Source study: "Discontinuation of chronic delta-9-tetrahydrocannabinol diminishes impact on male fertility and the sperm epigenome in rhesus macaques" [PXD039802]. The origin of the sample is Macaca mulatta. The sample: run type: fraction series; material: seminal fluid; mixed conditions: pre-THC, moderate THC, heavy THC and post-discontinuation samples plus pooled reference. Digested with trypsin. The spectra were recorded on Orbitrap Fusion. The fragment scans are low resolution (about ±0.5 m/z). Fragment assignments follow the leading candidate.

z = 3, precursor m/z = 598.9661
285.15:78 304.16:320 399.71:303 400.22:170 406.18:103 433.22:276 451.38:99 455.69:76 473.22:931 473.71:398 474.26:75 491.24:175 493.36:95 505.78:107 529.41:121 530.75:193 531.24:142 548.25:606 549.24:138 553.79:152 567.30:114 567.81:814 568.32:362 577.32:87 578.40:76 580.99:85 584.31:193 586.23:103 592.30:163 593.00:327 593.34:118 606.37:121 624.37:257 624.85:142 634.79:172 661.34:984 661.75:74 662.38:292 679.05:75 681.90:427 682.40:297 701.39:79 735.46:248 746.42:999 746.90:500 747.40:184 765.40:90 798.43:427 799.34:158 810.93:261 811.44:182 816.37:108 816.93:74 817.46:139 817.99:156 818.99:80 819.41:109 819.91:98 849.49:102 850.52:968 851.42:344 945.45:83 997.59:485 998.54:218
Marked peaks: 304.16 y2; 433.22 y3; 548.25 y4; 661.34 y5; 798.43 y6; 399.71 y6^2; 945.45 y7; 473.22 y7^2; 530.75 y8^2; 493.36 b2; 606.37 b3; 735.46 b4; 850.52 b5; 997.59 b6; 567.81 b7^2; 624.37 b8^2; 681.90 b9^2; 746.42 b10^2; 810.93 b11^2; 593.00 parent-H2O^3; 549.24 y4 iso1; 799.34 y6 iso1; 851.42 b5 iso1; 998.54 b6 iso1
Leading candidate: (tmtpro)-TSLEDFHLDEER
Est. probability: 99%
Other contenders: none found
Chemical formula: C71[13C]7H120N18[15N]2O28
Bond coverage: 10 of 11